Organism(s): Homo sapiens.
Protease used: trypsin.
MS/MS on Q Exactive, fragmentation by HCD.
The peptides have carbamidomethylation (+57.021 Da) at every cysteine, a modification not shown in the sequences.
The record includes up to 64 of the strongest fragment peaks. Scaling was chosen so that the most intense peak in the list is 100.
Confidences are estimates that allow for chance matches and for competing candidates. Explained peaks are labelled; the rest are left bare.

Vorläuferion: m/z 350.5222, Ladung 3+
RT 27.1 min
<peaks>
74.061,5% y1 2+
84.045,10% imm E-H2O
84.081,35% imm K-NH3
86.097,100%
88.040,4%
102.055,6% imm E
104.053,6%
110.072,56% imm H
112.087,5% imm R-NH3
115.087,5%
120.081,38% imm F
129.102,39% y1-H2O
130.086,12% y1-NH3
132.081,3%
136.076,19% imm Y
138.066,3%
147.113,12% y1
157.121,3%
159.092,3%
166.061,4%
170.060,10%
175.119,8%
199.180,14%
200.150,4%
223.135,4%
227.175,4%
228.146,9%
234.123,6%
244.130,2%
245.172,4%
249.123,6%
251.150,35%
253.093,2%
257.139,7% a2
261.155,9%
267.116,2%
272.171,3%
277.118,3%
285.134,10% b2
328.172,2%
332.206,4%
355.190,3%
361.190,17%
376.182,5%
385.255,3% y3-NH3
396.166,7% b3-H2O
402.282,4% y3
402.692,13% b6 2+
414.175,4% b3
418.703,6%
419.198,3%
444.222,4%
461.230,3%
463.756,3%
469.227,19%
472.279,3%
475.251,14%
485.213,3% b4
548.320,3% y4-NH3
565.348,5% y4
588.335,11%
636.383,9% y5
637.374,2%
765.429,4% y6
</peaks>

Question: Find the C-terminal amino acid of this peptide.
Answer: Lysine, i.e. K.

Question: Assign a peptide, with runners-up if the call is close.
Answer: HFEAYRVK
Confidence in the match: secure